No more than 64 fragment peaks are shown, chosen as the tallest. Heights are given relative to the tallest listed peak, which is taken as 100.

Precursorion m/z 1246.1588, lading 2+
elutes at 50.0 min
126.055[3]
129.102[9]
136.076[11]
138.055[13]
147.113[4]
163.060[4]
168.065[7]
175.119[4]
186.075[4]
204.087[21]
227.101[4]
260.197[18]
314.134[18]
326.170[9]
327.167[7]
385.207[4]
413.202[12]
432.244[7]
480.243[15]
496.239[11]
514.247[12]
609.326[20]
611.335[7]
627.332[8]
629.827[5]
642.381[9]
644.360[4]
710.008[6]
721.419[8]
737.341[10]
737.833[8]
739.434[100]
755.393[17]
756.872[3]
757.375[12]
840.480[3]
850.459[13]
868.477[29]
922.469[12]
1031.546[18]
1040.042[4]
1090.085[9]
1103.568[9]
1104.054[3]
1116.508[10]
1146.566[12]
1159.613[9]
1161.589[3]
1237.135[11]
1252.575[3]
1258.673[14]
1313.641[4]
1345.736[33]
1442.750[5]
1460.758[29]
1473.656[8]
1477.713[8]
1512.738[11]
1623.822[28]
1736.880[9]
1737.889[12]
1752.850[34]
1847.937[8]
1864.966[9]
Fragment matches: y1 +K (147.113), y2 +I (260.197), y4 +GD (432.244), y6 +PL (642.381), y7 +P (739.434), y12 (1345.736), y16 (1864.966), y18(2+) +TL (1040.042), b3 +SPE (314.134), b4 +V (413.202), b5 +T (514.247), b6 +L (627.332), b7 +Q (755.393), b8 +L (868.477), b9 +Y (1031.546), b10 +N[+0.9840] (1146.566), b13 +SVK (1460.758), b14 +Y (1623.822), b15 +E (1752.850), y1-18 (129.102), y7-18 (721.419), y16-17 (1847.937), b5-18 (496.239), b6-18 (609.326), b8-18 (850.459), b13-18 (1442.750), a4 (385.207), a8 (840.480), precursor-18(2+) (1237.135), int. PE (227.101), int. PEV (326.170), int. PPLGD (480.243), imm(Y) (136.076)
Peptide: SPEVTLQLYN[+0.9840]SVKYEPPLGDIK (prob. 90%)
Protein's organism: Homo sapiens | Observed mass: 2490.303 Da

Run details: Sample organism: Homo sapiens. The protease here was trypsin. Method used for fragmentation: HCD.